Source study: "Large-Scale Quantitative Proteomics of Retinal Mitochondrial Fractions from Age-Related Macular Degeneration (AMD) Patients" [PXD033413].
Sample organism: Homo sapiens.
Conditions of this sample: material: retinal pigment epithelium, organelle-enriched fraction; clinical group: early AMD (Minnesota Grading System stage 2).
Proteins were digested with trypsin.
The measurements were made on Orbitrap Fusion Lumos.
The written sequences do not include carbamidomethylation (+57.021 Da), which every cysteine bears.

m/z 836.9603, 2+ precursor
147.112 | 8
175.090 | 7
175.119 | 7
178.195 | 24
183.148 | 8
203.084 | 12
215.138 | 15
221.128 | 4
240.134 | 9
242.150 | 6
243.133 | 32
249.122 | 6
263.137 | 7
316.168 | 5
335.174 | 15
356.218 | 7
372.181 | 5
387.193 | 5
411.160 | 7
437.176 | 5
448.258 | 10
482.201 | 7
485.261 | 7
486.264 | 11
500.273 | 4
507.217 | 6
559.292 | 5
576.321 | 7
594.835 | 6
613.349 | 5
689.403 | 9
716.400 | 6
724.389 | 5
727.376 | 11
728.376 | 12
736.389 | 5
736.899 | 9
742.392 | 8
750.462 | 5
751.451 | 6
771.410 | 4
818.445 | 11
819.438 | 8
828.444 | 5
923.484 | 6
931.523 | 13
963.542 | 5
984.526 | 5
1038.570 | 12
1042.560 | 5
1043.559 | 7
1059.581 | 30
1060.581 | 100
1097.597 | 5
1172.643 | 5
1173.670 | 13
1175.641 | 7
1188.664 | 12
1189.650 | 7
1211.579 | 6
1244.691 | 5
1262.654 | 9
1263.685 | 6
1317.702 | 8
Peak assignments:
147.112  y1
335.174  y3
448.258  y4
576.321  y5
689.403  y6
818.445  y7
931.523  y8
1060.581  y9
1188.664  y10
594.835  y10^2+
1317.702  y11
243.133  b2
356.218  b3
485.261  b4
613.349  b5
742.392  b6
984.526  b8
1097.597  b9
559.292  y5-NH3
1042.560  y9-H2O
1043.559  y9-NH3
771.410  y13-H2O^2+
724.389  b6-H2O
215.138  a2
828.444  p-NH3^2+
242.150  internal-LQ
500.273  internal-ELEK
Top hit: LELEKELELQIGMK - 99%
Monoisotopic mass: 1671.9117 Da
Error: -3.4 ppm
Share of listed intensity explained: 51%
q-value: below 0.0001
Source protein: RUN and FYVE domain-containing protein 1 (RUFY1, Q96T51)
Location: 415-428
Residues whose order the peaks leave open: L1-E2, G12-M13